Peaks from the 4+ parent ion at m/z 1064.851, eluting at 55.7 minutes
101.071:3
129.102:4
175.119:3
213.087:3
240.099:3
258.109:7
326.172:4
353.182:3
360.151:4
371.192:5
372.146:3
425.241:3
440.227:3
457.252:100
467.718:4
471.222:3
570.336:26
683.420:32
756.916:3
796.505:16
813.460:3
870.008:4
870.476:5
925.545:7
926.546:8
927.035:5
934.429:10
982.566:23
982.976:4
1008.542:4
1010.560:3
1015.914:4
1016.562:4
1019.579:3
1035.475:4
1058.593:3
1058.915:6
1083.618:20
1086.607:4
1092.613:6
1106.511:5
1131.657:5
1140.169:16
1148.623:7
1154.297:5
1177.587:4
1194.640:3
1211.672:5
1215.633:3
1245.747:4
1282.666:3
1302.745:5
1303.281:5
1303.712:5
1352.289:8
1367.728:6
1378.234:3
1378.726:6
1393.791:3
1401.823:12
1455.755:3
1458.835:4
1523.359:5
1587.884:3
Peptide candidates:
- EQLIDQLTKKLSDILLGEKIPLDVVNEQTGEIIIPANR, very high
Calculated monoisotopic mass: 4255.3679 Da
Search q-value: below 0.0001
Protein's organism: Akkermansia muciniphila
Neutral mass: 4255.375 Da
Order taken from the database: E1-Q2, I4-D13, G17-E18, K19-I20, P21-D23, P35-N37
What each peak is:
101.071:3 imm Q
129.102:4 ?
175.119:3 y1
213.087:3 ?
240.099:3 b2-H2O
258.109:7 b2
326.172:4 internal PLD
353.182:3 b3-H2O
360.151:4 ?
371.192:5 b3
372.146:3 ?
425.241:3 internal PLDV
440.227:3 y4-NH3
457.252:100 y4
467.718:4 ?
471.222:3 internal VNEQ
570.336:26 y5
683.420:32 y6
756.916:3 b13++
796.505:16 y7
813.460:3 b14++
870.008:4 b15++
870.476:5 ?
925.545:7 y8
926.546:8 b16++
927.035:5 ?
934.429:10 ?
982.566:23 y9
982.976:4 ?
1008.542:4 ?
1010.560:3 b18-H2O++
1015.914:4 b27+++
1016.562:4 ?
1019.579:3 b18++
1035.475:4 ?
1058.593:3 b28+++
1058.915:6 ?
1083.618:20 y10
1086.607:4 ?
1092.613:6 ?
1106.511:5 ?
1131.657:5 b20-NH3++
1140.169:16 b20++
1148.623:7 ?
1154.297:5 b31+++
1177.587:4 ?
1194.640:3 y11-NH3
1211.672:5 y11
1215.633:3 ?
1245.747:4 ?
1282.666:3 ?
1302.745:5 b23++
1303.281:5 ?
1303.712:5 ?
1352.289:8 b24++
1367.728:6 ?
1378.234:3 ?
1378.726:6 ?
1393.791:3 ?
1401.823:12 b25++
1455.755:3 ?
1458.835:4 b26++
1523.359:5 b27++
1587.884:3 ?

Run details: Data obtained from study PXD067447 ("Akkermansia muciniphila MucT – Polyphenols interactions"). Organism: Akkermansia muciniphila ATCC BAA-835. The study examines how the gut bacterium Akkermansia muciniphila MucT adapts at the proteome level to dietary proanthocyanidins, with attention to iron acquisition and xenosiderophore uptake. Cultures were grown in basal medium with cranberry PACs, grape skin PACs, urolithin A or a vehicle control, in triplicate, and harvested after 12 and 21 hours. The sample: strain: MucT (ATCC BAA-835); material: cells; medium: basal medium; treatment: vehicle control; time: 12 h. Peptides were produced with trypsin as the protease. The peptide ions were fragmented by HCD; the mass spectrometer was Orbitrap Exploris 480.